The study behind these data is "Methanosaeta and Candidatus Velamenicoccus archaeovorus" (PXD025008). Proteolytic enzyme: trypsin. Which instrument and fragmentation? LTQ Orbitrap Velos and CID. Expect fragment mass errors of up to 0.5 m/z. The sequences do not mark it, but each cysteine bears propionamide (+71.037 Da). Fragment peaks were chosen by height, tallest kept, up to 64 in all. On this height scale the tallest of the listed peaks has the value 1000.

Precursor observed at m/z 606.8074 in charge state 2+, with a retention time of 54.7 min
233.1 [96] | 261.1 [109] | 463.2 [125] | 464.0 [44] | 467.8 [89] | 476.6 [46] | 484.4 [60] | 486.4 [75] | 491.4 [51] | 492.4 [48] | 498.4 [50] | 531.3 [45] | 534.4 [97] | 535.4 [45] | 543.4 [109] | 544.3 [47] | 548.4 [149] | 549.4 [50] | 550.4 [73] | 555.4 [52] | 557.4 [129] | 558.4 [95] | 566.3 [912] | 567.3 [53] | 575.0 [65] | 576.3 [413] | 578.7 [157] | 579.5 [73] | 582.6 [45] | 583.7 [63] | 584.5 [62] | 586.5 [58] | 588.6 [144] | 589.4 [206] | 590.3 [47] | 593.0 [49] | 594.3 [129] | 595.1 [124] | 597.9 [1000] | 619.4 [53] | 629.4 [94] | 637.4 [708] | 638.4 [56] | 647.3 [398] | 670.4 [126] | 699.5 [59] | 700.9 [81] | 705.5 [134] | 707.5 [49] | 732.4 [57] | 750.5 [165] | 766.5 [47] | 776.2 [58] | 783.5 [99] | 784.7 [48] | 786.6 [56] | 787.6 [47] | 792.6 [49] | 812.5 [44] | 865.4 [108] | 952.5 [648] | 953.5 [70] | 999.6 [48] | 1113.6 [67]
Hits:
1) LFSDIAPM[Oxidation]FR (confident)
Mods: oxidation on M8 | Elemental formula: C56H85N13O15S | Calculated monoisotopic mass: 1211.6009 Da | Backbone bonds with an ion: 6 of 9 | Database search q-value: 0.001
Marked peaks:
597.9	precursor-18^2
566.3	y4
637.4	y5
952.5	y8
576.3	b5
647.3	b6
750.5	y6
463.2	b4
261.1	b2
865.4	y7
233.1	a2
629.4	b6-18
467.8	y8-18^2
550.4	y9^2
953.5	y8+i
732.4	y6-18
638.4	y5+i
567.3	y4+i
464.0	b4+i